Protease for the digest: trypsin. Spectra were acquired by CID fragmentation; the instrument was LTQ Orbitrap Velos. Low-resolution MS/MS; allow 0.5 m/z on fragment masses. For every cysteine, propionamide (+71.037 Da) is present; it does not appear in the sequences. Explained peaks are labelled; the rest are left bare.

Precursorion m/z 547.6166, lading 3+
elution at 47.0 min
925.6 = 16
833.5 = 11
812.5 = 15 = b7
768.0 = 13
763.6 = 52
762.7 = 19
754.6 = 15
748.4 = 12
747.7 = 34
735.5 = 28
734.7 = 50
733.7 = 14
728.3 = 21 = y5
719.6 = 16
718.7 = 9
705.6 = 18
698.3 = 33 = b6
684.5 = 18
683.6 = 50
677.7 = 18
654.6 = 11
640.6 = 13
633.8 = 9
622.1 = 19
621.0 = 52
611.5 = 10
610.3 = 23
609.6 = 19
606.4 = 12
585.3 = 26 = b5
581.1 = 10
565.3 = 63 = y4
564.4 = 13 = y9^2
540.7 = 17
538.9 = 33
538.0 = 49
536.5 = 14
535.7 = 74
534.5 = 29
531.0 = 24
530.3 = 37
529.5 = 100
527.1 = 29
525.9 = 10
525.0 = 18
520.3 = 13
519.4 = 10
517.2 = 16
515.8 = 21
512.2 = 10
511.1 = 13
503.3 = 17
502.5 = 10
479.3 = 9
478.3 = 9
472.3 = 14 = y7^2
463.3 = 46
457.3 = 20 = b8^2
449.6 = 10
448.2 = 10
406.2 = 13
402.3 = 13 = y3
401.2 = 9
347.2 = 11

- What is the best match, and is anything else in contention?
  RIEDALNTYYQVR
Confidence: 99%
Could also be: -

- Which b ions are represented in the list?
  b5, b6, b7 and b8.